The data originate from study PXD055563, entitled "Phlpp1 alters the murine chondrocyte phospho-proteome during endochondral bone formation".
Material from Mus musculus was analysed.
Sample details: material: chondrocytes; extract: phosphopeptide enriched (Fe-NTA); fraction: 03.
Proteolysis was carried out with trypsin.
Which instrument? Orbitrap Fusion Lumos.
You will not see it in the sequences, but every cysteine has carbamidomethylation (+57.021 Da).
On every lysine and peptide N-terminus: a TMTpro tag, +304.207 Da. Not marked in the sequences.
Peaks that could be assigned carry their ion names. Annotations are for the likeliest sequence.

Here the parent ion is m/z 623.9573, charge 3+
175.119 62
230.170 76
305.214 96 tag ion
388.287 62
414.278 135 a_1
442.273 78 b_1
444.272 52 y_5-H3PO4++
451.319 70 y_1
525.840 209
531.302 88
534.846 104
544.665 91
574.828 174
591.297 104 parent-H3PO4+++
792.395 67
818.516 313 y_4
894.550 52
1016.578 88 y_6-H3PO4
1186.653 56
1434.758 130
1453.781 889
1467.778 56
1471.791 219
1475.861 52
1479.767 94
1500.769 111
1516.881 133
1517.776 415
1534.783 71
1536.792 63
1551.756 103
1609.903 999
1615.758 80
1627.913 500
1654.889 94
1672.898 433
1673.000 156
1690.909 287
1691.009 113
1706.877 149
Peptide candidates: {"HM[Oxidation]S[Phospho]ES[Phospho]PNRK": "90%"}
Formula: C59[13C]14H124N18[15N]4O28P2S
Precursor error: -0.1 ppm
Bonds covered: 3 of 8
Observed mass: 1868.850 Da
Residues the ladder does not order: M2-S5, P6-R8